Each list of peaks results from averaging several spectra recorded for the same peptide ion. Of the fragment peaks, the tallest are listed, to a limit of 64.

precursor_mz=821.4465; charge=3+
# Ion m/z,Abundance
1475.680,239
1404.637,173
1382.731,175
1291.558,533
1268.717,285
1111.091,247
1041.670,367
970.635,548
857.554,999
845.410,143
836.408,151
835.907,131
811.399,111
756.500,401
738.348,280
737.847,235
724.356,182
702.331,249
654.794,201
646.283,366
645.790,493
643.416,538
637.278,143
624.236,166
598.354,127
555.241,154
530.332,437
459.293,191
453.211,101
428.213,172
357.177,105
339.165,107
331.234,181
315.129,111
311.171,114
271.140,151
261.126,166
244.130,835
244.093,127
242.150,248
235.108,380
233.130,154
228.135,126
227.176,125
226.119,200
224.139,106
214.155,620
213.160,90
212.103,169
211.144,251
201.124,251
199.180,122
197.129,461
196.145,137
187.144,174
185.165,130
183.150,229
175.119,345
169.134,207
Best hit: QINDTLGHQEGDLAITLLAQAIK (90%)
Mods: none
Calculated monoisotopic mass: 2461.3177 Da
Intensity explained: 61%
From protein: Probable diguanylate cyclase DgcJ (dgcJ, P76237)
Protein positions: 388-410
Residues the ladder does not order: Q1-I2, N3-D12, A21-K23
Peak identities: internal LL-CO 199.18; a(2) 214.16; b(2)-H2O 224.14; internal LL 227.18; internal IN 228.14; b(2) 242.15; internal AQA 271.14; internal QEG 315.13; y(3) 331.23; b(3)-NH3 339.17; internal GDLA 357.18; b(4)-H2O 453.21; y(4) 459.29; y(5) 530.33; b(5)-NH3 555.24; y(6) 643.42; b(12)-H2O^2 645.79; b(12)-NH3^2 646.28; b(12)^2 654.79; b(13)-H2O^2 702.33; b(7)-H2O 724.36; b(14)-H2O^2 737.85; b(14)-NH3^2 738.35; y(7) 756.50; b(16)-NH3^2 845.41; y(8) 857.55; y(9) 970.64; y(10) 1041.67; y(21)^2 1111.09; b(12)-NH3 1291.56; b(13)-NH3 1404.64; b(14)-NH3 1475.68

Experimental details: In terms of species, the sample is from Escherichia coli. Fragmentation method: HCD.